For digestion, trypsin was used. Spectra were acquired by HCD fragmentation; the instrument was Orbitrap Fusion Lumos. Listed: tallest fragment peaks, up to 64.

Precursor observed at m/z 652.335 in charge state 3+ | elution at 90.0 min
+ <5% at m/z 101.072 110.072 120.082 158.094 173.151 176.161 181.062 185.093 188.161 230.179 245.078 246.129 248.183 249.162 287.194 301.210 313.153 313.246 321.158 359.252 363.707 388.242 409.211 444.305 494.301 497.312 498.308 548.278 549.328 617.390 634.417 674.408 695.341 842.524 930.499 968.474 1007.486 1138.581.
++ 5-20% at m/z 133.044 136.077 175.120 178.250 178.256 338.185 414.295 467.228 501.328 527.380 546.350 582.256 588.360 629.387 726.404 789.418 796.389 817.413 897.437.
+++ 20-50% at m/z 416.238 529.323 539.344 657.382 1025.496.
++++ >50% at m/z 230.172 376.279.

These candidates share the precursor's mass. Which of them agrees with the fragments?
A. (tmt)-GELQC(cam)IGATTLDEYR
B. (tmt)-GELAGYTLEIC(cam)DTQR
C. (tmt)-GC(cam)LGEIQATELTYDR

(tmt)-GELQC(cam)IGATTLDEYR, choice A.

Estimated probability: 0.99
Fragment assignments: immonium Q at 101.072 | immonium C(cam) at 133.044 | immonium Y at 136.077 | y1-NH3 at 158.094 | y1 at 175.120 | cleaved tag at 230.172 | b1 at 287.194 | y2-NH3 at 321.158 | y2 at 338.185 | a2 at 388.242 | b2 at 416.238 | y3 at 467.228 | a3 at 501.328 | b3 at 529.323 | y4 at 582.256 | a4 at 629.387 | b4 at 657.382 | y5 at 695.341 | a5 at 789.418 | y6 at 796.389 | b5 at 817.413 | y7 at 897.437 | b6 at 930.499 | y8 at 968.474 | y9-H2O at 1007.486 | y9 at 1025.496 | y10 at 1138.581